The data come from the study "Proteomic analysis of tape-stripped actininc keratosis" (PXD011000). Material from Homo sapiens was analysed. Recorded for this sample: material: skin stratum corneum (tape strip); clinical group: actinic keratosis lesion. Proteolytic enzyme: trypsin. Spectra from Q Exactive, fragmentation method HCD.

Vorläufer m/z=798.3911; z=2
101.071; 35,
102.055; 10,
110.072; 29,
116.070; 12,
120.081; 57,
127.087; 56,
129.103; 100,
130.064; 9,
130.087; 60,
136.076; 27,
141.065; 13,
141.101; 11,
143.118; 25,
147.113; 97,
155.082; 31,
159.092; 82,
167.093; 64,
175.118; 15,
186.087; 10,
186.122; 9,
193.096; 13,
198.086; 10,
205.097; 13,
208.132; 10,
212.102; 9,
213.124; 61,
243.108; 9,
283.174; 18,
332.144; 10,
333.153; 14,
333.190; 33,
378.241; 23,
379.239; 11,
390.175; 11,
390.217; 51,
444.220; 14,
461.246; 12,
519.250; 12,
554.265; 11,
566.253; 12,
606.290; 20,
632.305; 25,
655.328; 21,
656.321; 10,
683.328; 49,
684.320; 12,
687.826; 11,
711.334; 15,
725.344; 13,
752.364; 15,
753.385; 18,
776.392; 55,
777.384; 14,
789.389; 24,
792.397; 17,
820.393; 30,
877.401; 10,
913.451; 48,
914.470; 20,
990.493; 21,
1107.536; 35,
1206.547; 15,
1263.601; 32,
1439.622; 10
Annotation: 147.11 -> y1 +K, 333.19 -> y2 +W, 390.22 -> y3 +G, 519.25 -> y4 +E, 606.29 -> y5 +S, 776.39 -> y7 +GL, 913.45 -> y8 +H, 1107.54 -> y9 +H(+57.02), 554.27 -> y9^2, 205.10 -> b2 +FG, 333.15 -> b3 +Q, 390.18 -> b4 +G, 683.33 -> b6 +VH(+57.02), 820.39 -> b7 +H, 877.40 -> b8 +G, 990.49 -> b9 +L, 1206.55 -> b11 +SE, 1263.60 -> b12 +G, 632.31 -> b12^2, 725.34 -> b13^2 +W, 129.10 -> y1-H2O, 130.09 -> y1-NH3, 687.83 -> y12-NH3^2, 655.33 -> a6, 789.39 -> parent-H2O^2, 186.09 -> internal GQ, 243.11 -> internal GQG, 332.14 -> internal H(+57.02)H, 101.07 -> Q immonium, 102.06 -> E immonium, 110.07 -> H immonium, 120.08 -> F immonium, 159.09 -> W immonium
Ranked matches:
#1 FGQGVH(+57.02)HGLSEGWK (confidence 90%)
Modifications: carbamidomethylation on H6
Elemental formula: C72H102N22O20
Calculated monoisotopic mass: 1594.7641 Da
Error: +2.2 ppm
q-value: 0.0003
Source protein: Suprabasin (SBSN, Q6UWP8)
Taxon: Homo sapiens
Observed mass: 1594.768 Da
Order not shown by the fragments: F1-G2